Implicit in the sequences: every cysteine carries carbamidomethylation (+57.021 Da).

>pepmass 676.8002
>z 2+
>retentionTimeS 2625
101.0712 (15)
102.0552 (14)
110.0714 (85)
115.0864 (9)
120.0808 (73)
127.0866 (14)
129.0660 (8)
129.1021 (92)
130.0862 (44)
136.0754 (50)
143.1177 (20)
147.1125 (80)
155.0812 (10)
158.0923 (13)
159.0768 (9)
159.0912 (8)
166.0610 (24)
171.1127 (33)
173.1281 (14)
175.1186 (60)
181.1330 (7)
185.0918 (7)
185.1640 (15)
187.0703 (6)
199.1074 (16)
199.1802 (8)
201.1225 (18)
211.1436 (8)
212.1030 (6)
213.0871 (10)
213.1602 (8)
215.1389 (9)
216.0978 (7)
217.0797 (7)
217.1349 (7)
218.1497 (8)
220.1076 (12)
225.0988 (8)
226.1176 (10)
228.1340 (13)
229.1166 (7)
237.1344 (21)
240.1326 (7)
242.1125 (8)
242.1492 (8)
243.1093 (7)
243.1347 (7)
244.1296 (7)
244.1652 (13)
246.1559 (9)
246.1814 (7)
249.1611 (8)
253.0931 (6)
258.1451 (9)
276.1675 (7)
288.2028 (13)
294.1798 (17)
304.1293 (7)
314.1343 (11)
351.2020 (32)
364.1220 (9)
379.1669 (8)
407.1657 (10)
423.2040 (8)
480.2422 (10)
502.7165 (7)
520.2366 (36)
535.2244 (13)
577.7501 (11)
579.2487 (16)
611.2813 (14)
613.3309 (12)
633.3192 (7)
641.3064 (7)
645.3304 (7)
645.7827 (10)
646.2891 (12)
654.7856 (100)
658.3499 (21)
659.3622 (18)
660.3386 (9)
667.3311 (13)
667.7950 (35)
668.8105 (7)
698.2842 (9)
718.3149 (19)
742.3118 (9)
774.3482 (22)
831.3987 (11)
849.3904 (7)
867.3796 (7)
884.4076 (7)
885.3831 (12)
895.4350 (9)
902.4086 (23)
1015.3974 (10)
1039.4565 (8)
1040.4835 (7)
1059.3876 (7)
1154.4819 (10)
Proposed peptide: [Delta:H(2)C(2)]-TADHQYMEGFK
Confidence: 80%
Not ruled out: something unlisted, 20%
Measured neutral mass: 1351.586 Da
Annotated peaks:
  147.1125 y1
  294.1798 y2
  351.2020 y3
  480.2422 y4
  611.2813 y5
  774.3482 y6
  902.4086 y7
  1039.4565 y8
  520.2366 y8^2
  1154.4819 y9
  577.7501 y9^2
  199.1074 b2
  314.1343 b3
  579.2487 b5
  742.3118 b6
  129.1021 y1-H2O
  130.0862 y1-NH3
  276.1675 y2-H2O
  379.1669 y6-NH3^2
  884.4076 y7-H2O
  885.3831 y7-NH3
  171.1127 a2
  667.7950 precursor-H2O^2
  101.0712 imm. Q
  102.0552 imm. E
  110.0714 imm. H
  120.0808 imm. F
  136.0754 imm. Y

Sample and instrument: The sample was obtained from Mus musculus. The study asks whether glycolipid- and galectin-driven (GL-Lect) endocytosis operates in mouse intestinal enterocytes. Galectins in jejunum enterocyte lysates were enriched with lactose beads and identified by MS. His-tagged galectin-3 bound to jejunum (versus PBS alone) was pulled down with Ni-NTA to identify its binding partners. Sample conditions: strain: C57BL/6; material: jejunum enterocytes. Enzyme used for proteolysis: trypsin. Ions fragmented via HCD.